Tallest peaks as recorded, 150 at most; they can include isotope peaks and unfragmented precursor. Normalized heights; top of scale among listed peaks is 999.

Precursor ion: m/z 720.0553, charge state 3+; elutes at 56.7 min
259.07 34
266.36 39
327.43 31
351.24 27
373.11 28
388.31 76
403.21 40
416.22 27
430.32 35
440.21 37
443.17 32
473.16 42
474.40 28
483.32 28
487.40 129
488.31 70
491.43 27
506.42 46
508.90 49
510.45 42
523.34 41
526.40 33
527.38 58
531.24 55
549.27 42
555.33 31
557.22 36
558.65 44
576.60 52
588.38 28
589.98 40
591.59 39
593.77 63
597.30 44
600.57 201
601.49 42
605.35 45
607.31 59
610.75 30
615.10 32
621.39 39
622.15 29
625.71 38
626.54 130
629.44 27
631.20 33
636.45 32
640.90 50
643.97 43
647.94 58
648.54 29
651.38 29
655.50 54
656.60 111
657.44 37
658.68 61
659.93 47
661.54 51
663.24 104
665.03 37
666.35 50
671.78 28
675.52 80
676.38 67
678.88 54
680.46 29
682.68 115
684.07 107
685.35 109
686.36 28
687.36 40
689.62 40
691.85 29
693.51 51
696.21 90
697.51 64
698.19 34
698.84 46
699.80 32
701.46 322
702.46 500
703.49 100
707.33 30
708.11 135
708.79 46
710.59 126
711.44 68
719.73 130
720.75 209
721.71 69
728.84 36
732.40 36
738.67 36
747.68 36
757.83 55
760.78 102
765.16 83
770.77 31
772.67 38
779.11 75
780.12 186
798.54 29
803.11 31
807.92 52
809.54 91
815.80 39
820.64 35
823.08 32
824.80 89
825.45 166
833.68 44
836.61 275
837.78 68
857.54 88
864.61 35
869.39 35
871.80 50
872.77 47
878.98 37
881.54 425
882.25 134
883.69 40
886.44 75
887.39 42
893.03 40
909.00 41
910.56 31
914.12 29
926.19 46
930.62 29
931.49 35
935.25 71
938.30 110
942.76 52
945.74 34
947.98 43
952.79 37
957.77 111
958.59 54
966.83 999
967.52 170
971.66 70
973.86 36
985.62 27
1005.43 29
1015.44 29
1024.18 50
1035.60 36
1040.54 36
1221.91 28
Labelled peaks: y3 +VNR at 388.31, y4 +V at 487.40, y5 +L at 600.57, y8 +DSQ at 930.62, y13++ at 760.78, y15++ +LE at 881.54, y16++ +L at 938.30, y17++ +G at 966.83, b5 at 510.45, b7 +EA at 710.59, b14++ at 780.12, b15++ +L at 836.61, y17-H2O++ at 957.77, y18+++ or a7 at 682.68, b8 or y14++ at 824.80, y5 isotope at 601.49, b7 isotope at 711.44
Possible peptides:
#1 IIGLLEANEM[Oxidation]KDSQLVVNR	99%
Monoisotopic mass: 2157.1464 Da | Intensity explained: 29% | Cleavages seen: 10 of 18 | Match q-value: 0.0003 | Protein: Septum site-determining protein MinD (SAMN02745229_01684, A0A1M5YT35) | Taxon: Butyrivibrio fibrisolvens | Neutral mass: 2157.144 Da | Residues whose order the peaks leave open: N8-K11, D12-Q14, V17-R19

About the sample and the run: The proteins had been digested by trypsin. Note that fragmentation was by CID. Expect fragment mass errors of up to 0.5 m/z.